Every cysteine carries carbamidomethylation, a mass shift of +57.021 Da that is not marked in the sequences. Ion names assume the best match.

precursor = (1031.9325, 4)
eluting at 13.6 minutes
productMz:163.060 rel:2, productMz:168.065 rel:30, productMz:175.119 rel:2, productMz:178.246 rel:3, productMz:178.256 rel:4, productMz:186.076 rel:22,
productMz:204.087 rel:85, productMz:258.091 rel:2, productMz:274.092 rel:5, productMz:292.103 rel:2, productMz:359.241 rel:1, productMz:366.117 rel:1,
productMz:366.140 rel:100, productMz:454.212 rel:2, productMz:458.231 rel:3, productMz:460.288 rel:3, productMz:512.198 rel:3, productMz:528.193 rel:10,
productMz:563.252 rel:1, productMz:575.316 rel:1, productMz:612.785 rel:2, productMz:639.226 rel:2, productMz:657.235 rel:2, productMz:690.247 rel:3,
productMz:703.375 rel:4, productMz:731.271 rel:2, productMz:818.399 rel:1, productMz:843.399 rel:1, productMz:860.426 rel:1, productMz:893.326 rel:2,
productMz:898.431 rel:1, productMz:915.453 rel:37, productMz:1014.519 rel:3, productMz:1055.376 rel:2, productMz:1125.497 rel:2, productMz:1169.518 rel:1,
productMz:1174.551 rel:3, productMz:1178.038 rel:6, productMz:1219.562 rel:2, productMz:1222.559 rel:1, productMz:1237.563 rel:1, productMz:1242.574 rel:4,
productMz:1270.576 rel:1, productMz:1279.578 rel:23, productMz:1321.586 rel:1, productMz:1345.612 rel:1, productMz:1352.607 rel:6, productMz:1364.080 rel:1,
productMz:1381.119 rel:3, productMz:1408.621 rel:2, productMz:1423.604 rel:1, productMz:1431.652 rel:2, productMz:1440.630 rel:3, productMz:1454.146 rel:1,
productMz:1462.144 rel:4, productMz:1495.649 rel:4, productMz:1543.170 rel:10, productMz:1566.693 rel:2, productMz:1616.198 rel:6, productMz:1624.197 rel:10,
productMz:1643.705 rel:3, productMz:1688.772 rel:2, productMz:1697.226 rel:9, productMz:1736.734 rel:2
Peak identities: y(1) +R at 175.12, y(3) +AI at 359.24, y(4) +T at 460.29, y(5) +D at 575.32, y(6) +Q at 703.38, y(7) +D at 818.40, y(8) +P at 915.45, y(8)(2+) at 458.23, y(9) +V at 1014.52, y(10) +C at 1174.55, y(11) +M[Oxidation] at 1321.59, y(12) +S at 1408.62, y(13) +S at 1495.65, y(14) +A at 1566.69, b(8) at 860.43, b(13) at 1440.63, y(8)-NH3 at 898.43, y(13)-CH4SO at 1431.65, b(8)-NH3 at 843.40, b(13)-NH3 at 1423.60, ox HexNAc-2H2O at 168.07, ox HexNAc-H2O at 186.08, ox HexNAc at 204.09, ox HexHexNAc at 366.14, ox HexHexNAcFuc at 512.20, ox Hex2HexNAc at 528.19, Y0(2+) at 1178.04, Y1(2+) at 1279.58, Y1+Fuc(2+) at 1352.61, Y2(2+) at 1381.12, Y2+Fuc(2+) at 1454.15, Y3(2+) at 1462.14, Y4(2+) at 1543.17, Y5(2+) at 1624.20
Best hit: GLTFQQNASSM[Oxidation]CVPDQDTAIR carrying about 1769 Da of N-glycan of unsettled composition, taking the precursor as the M+1 isotope peak (probable)
Precursor neutral mass: 4123.701 Da

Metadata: Sample source (organism): Homo sapiens. Sample conditions: material: blood plasma IgG; clinical group: healthy control. Protease used: trypsin. MS/MS on Orbitrap Fusion Lumos, fragmentation by HCD.